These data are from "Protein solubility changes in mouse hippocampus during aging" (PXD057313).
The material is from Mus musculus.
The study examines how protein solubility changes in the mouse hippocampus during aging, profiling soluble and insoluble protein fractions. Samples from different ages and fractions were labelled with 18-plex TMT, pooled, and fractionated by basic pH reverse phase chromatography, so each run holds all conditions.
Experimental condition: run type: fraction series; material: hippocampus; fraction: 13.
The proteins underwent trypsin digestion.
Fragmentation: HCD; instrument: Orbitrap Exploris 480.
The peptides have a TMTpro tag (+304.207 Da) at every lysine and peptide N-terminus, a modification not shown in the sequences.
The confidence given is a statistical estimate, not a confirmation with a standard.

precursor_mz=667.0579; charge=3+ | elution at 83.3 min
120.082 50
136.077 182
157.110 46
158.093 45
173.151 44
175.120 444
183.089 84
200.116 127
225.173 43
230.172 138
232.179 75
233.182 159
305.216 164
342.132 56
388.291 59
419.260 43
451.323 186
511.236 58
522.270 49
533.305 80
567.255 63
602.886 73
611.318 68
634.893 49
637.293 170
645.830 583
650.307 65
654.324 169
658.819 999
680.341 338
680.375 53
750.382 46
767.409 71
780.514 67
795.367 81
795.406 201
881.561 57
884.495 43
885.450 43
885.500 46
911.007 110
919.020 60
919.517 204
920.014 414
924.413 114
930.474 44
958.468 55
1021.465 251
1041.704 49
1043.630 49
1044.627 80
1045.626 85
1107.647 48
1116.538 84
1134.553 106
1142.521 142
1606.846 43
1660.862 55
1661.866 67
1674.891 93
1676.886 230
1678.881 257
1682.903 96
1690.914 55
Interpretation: NNFDYTGKK, good, 90%
Formula: C72[13C]21H146N16[15N]6O25
Theoretical neutral mass: 1998.1356 Da
Mass error: +8.1 ppm
Explained intensity: 16%
Backbone bonds with an ion: 7 of 8
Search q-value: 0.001
Source protein: Dedicator of cytokinesis protein 9 (Dock9, Q8BIK4)
Residues: 1516-1524
Organism: Mus musculus
Peak identities: 795.406 is b4+, 451.323 is y1+, 136.077 is imm. Y, 305.216 is tag ion, 1116.538 is b7+, 533.305 is b2+, 602.886 is y5++, 767.409 is a4+, 958.468 is b5+, 680.375 is b3+, 120.082 is imm. F, 1041.704 is y4+, 930.474 is a5+, 419.260 is b1+